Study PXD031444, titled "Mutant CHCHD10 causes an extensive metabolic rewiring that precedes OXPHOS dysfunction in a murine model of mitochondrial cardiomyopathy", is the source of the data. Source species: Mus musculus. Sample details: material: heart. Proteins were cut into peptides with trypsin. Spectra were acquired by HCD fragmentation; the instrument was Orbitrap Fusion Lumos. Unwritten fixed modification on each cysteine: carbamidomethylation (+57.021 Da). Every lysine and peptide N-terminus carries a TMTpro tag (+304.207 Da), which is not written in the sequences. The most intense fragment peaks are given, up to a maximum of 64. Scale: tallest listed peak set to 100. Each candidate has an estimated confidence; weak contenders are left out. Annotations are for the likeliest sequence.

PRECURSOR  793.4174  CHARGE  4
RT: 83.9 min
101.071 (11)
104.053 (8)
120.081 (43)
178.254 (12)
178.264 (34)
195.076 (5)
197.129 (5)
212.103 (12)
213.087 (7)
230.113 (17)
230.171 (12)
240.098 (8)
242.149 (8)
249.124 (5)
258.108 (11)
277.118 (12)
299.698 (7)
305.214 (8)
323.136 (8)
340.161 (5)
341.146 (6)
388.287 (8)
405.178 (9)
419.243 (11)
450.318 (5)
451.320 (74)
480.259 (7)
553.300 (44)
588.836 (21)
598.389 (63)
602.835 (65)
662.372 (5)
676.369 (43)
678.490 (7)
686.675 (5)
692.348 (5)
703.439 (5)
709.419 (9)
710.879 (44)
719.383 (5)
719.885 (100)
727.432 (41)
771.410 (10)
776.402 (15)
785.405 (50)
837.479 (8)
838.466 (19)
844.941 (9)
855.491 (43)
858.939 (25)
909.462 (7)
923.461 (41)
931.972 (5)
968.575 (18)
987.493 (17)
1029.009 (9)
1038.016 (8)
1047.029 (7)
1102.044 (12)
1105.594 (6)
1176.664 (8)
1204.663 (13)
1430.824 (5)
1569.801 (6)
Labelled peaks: 101.071 immonium Q | 104.053 immonium M | 120.081 immonium F | 212.103 internal QT-H2O | 230.113 internal QT | 240.098 internal EQ-H2O | 242.149 internal QI | 249.124 internal FE-CO | 258.108 internal EQ | 277.118 internal FE | 299.698 y2 2+ | 305.214 cleaved tag | 405.178 internal FEQ | 419.243 y4-H2O 2+ | 451.320 y1 | 553.300 b8 2+ | 598.389 y2 | 602.835 b9 2+ | 676.369 b10 2+ | 703.439 b3 | 709.419 y3-H2O | 710.879 b11-H2O 2+ | 719.383 y9-NH3 2+ | 719.885 b11 2+ | 727.432 y3 | 776.402 b12-H2O 2+ | 785.405 b12 2+ | 837.479 y4-H2O | 838.466 y4-NH3 | 855.491 y4 | 858.939 b13 2+ | 923.461 b14 2+ | 968.575 y5 | 987.493 b15 2+ | 1029.009 b16-H2O 2+ | 1038.016 b16 2+ | 1102.044 b17 2+ | 1105.594 b8 | 1176.664 a9 | 1204.663 b9 | 1569.801 b12
Candidates, best first:
- RIEGGSSNVFSMFEQTQIQEFK 99%
Modified residues: only the fixed ones | Formula: C128[13C]14H222N32[15N]4O43S | Matched intensity: 83% | Bonds covered: 15 of 21